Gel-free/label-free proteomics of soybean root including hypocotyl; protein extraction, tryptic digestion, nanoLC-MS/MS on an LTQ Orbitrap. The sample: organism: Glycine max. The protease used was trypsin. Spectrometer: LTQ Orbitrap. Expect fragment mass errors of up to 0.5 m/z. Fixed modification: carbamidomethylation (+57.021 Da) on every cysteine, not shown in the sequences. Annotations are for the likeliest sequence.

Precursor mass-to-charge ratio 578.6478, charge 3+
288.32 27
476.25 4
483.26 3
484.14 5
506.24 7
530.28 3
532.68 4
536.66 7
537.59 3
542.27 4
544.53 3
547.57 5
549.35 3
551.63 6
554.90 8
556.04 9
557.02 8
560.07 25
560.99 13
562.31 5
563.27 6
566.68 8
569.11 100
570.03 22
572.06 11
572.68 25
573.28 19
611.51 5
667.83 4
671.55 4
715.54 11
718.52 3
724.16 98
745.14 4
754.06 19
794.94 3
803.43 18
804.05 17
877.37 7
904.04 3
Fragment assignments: y(2) at 288.32; b(11) 2+ at 562.31; prec-H2O 3+ at 572.68; y(5) at 611.51; y(12) 2+ at 667.83; y(13) 2+ at 718.52; b(14) 2+ at 724.16; y(14) 2+ at 754.06; y(15) 2+ at 803.43
Potential peptides:
- KVATPAQAQEVHADLR: 90%
Modifications: none
Backbone bonds with an ion: 6 of 15
Observed mass: 1732.922 Da
Specificity: one end was not made by the enzyme